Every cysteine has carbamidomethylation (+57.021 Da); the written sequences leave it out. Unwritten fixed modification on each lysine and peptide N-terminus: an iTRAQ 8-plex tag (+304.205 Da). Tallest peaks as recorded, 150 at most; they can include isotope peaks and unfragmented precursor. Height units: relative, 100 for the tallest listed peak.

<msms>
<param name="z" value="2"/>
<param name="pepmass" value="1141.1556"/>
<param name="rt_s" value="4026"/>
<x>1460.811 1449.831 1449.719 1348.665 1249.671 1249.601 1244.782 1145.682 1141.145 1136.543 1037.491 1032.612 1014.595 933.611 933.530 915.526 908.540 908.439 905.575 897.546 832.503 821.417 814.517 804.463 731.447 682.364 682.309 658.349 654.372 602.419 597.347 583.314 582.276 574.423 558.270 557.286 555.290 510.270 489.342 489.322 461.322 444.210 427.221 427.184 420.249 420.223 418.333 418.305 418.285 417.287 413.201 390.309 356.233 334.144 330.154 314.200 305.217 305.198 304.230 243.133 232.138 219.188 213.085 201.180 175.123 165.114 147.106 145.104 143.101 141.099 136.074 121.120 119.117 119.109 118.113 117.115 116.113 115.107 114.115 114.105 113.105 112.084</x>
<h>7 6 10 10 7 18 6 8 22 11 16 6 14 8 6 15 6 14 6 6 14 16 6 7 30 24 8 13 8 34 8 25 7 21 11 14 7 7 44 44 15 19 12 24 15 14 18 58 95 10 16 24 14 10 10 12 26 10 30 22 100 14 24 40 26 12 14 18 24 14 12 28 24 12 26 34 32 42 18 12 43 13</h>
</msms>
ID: LALETTVLVESYTLPDGR
ID confidence: firm
Alternatives: none in contention
Mods: only the fixed ones
Monoisotopic mass: 2280.2520 Da
Error: +19.6 ppm
Explained intensity: 48%
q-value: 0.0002
Protein: Actin-related protein 2 (Actr2, Q5M7U6)
Neutral mass: 2280.297 Da
Order taken from the database: T6-V7, T13-L14, P15-D16, G17-R18
Annotated peaks:
232.138 → y2
444.210 → y4
658.349 → y6
821.417 → y7
908.439 → y8
1037.491 → y9
1136.543 → y10
418.305 → b1
489.342 → b2
602.419 → b3
731.447 → b4
832.503 → b5
1032.612 → b7
1145.682 → b8
1244.782 → b9
427.184 → y4-NH3
915.526 → b6-H2O
1014.595 → b7-H2O
390.309 → a1
574.423 → a3
136.074 → imm Y
113.105 → tag reporter
114.105 → tag reporter
114.115 → tag reporter
115.107 → tag reporter
116.113 → tag reporter
117.115 → tag reporter
118.113 → tag reporter
119.109 → tag reporter
119.117 → tag reporter
121.120 → tag reporter

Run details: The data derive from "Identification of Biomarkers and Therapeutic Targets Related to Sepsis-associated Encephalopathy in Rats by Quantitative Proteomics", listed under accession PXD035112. The sample is from Rattus norvegicus. Enzymatic digestion was performed using trypsin. Note that the instrument was TripleTOF 5600.